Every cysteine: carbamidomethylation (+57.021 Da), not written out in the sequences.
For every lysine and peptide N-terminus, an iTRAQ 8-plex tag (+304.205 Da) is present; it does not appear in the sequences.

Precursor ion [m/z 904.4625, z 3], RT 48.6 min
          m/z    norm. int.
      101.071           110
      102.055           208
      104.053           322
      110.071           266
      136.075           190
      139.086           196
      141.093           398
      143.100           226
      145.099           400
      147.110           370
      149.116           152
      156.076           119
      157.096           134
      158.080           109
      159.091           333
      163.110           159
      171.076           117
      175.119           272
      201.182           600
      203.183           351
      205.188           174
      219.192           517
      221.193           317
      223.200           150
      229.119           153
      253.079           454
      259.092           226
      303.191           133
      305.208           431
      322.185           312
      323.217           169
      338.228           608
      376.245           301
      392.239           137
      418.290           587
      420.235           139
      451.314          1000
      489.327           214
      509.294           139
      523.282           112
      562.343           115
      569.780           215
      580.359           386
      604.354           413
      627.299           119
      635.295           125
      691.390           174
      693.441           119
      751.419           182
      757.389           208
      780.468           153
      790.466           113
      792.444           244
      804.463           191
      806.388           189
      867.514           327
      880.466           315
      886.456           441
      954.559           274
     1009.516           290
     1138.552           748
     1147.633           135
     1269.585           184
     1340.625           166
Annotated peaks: {"451.31": "y1+", "1138.55": "b7+", "305.21": "whole tag", "604.35": "b3+", "580.36": "y2+", "867.51": "y5+", "104.05": "imm(M)", "880.47": "b5+", "376.25": "b1+", "1009.52": "b6+", "954.56": "y6+", "489.33": "b2+", "102.06": "imm(E)", "1269.59": "b8+", "751.42": "b4+", "1340.63": "b9+", "780.47": "y4+", "693.44": "y3+", "562.34": "y2-H2O+", "101.07": "imm(Q)"}
Candidates, best first:
* ALDFEEEMATSTQSSSLEK - 99%
Modifications: only the fixed ones
Monoisotopic mass: 2710.3469 Da
Matched intensity: 37%
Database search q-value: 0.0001
Precursor neutral mass: 2710.366 Da
Specificity: one end was not made by the enzyme

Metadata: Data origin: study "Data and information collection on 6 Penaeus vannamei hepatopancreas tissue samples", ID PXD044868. Organism: Penaeus vannamei. Conditions of this sample: material: hepatopancreas; treatment: white spot syndrome virus infection; time: 12 h post infection. The proteins had been digested by trypsin. Run on Q Exactive HF.